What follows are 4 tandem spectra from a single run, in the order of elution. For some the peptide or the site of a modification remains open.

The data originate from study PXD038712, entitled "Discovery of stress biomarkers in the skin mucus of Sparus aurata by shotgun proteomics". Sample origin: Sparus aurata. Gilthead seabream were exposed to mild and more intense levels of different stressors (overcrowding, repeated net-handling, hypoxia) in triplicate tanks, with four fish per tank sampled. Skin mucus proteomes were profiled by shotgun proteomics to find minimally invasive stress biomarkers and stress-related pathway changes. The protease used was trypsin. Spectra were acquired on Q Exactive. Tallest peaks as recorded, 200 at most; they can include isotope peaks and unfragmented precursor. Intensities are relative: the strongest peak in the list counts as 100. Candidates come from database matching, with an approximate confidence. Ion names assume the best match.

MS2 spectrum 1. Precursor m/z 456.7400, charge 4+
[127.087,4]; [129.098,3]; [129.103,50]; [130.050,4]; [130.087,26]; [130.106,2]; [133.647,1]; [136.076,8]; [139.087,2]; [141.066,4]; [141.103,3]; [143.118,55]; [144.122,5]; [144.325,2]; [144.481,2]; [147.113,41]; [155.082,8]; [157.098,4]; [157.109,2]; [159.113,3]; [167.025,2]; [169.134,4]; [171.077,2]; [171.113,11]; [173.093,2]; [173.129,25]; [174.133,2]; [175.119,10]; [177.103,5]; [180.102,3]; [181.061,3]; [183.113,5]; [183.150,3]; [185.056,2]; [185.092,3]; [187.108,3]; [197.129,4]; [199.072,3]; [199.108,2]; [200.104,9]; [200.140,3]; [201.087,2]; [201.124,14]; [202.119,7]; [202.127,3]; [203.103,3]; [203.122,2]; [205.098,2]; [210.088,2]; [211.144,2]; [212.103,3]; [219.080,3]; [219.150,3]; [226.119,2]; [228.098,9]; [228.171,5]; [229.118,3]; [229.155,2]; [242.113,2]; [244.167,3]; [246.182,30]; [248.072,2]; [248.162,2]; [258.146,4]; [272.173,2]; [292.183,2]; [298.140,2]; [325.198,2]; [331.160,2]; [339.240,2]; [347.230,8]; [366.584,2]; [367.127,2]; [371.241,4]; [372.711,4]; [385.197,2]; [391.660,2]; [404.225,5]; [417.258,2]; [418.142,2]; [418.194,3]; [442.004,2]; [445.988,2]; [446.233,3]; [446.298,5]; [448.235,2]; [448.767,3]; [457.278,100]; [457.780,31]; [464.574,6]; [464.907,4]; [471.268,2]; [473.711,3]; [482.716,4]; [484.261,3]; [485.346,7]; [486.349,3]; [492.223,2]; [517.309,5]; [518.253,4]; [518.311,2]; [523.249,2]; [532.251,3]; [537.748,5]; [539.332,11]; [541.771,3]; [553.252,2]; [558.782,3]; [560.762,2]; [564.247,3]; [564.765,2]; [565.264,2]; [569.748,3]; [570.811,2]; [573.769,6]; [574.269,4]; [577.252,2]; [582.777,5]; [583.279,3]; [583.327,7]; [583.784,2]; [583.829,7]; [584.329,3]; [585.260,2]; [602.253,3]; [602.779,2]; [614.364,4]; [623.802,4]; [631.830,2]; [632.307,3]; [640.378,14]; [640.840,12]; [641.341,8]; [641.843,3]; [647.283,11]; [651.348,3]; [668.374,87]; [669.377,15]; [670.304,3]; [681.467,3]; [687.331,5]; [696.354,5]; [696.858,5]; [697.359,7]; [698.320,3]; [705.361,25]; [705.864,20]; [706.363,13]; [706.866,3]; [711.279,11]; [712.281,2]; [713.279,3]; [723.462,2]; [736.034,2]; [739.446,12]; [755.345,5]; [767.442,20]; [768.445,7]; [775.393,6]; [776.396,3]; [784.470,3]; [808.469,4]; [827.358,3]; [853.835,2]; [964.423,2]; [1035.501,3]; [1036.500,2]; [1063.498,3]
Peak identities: [(129.10, "y1-H2O+"), (130.09, "y1-NH3+"), (130.11, "y1-H2O+ iso1"), (143.12, "a2+"), (144.12, "a2+ iso1"), (147.11, "y1+"), (171.11, "b2+"), (226.12, "PGA internal"), (228.17, "y2-H2O+"), (229.16, "y2-NH3+"), (246.18, "y2+"), (258.15, "b3+"), (292.18, "y5++"), (347.23, "y3+"), (446.30, "y4+"), (583.33, "y11++"), (583.83, "y11++ iso1"), (584.33, "y11++ iso2"), (631.83, "y12-H2O++"), (640.84, "y12++"), (641.34, "y12++ iso1"), (641.84, "y12++ iso2"), (696.35, "y13-H2O++"), (696.86, "y13-H2O++ iso1"), (697.36, "y13-H2O++ iso2"), (705.36, "y13++"), (705.86, "y13++ iso1"), (706.36, "y13++ iso2"), (706.87, "y13++ iso3"), (808.47, "y8+")]
Best hit: AVSREDSNRPGAHVTVK picked at isotope +1
Estimated probability: 0.80
Other contenders: AVSREDSN(deam)RPGAHVTVK, probability 0.05
The extra dalton could be deamidation or an isotope peak.

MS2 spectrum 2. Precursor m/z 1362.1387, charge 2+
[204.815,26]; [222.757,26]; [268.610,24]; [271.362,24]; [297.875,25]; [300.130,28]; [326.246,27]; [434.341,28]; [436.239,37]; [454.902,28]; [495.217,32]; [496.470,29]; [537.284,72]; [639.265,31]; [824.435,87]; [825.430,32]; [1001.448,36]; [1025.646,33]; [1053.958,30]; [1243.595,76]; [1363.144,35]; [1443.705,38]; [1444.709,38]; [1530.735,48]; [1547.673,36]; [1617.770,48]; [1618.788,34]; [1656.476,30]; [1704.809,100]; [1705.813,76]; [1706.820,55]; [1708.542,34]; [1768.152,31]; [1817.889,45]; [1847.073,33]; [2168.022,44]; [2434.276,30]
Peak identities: [(436.24, "y4+"), (537.28, "y5+"), (824.44, "y8+"), (1001.45, "b12-H2O+"), (1243.60, "y13+"), (1443.71, "y15+"), (1444.71, "y15+ iso1"), (1530.74, "y16+"), (1617.77, "y17+"), (1704.81, "y18+"), (1705.81, "y18+ iso1"), (1706.82, "y18+ iso2"), (1817.89, "y19+")]
Best hit: GEGGGSISSSSLSSSSLSSSSASTVTSTTK
Estimated probability: 0.90

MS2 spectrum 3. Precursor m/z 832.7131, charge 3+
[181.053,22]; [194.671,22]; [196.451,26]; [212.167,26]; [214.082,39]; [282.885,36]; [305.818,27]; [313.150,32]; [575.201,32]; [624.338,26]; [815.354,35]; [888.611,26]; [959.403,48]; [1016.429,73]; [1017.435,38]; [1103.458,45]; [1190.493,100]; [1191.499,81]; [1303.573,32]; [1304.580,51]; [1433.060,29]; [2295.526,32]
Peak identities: [(214.08, "b3-H2O+"), (313.15, "b4-H2O+"), (815.35, "y7+"), (959.40, "y9+"), (1016.43, "y10+"), (1017.44, "y10+ iso1"), (1103.46, "y11+"), (1190.49, "y12+"), (1191.50, "y12+ iso1"), (1303.57, "y13+"), (1304.58, "y13+ iso1")]
Best hit: SGSVYGGAGGSGVRISSGGSSMSMFGR picked at isotope +1
Estimated probability: 0.60

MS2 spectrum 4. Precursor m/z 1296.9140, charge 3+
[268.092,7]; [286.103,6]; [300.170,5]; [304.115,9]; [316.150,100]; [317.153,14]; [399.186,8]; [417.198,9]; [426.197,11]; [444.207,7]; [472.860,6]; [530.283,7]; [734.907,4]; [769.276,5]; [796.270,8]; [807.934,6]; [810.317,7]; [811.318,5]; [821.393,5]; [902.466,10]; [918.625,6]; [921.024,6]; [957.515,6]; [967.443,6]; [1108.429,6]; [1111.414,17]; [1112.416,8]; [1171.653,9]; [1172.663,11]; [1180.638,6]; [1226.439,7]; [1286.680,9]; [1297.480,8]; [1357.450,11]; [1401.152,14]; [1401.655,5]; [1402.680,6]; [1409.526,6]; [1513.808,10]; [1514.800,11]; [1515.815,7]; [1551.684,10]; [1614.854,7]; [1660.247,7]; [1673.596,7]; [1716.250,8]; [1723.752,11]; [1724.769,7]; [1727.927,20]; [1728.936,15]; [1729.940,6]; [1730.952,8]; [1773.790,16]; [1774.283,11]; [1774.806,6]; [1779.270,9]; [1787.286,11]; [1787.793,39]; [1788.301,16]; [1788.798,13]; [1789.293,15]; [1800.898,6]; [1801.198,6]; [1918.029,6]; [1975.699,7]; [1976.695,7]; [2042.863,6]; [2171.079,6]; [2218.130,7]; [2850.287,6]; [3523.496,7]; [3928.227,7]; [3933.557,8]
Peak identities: [(286.10, "b3-H2O+"), (300.17, "LW internal"), (304.12, "b3+"), (316.15, "y3+"), (317.15, "y3+ iso1"), (399.19, "b4-H2O+"), (417.20, "b4+"), (426.20, "y4-H2O+"), (444.21, "y4+"), (530.28, "b5+"), (807.93, "b14++"), (810.32, "y7+"), (811.32, "y7+ iso1"), (902.47, "b8+"), (957.52, "b16++"), (1111.41, "y10+"), (1112.42, "y10+ iso1"), (1171.65, "b10+"), (1172.66, "b10+ iso1"), (1226.44, "y11+"), (1286.68, "b11+"), (1513.81, "b13+"), (1514.80, "b13+ iso1"), (1515.82, "b13+ iso2"), (1614.85, "b14+"), (1727.93, "b15+"), (1728.94, "b15+ iso1"), (1729.94, "b15+ iso2"), (1730.95, "b15+ iso3"), (1787.29, "b31++"), (1787.79, "b31++ iso1"), (1788.30, "b31++ iso2"), (1788.80, "b31++ iso3"), (1975.70, "y18+"), (1976.70, "y18+ iso1")]
Best hit: DSTLIMQLLRDNLTLWTSDSC(cam)QADGEDSEQQPAE with a sodium ion in place of a proton (+21.982 Da); the site is not settled
Estimated probability: 0.40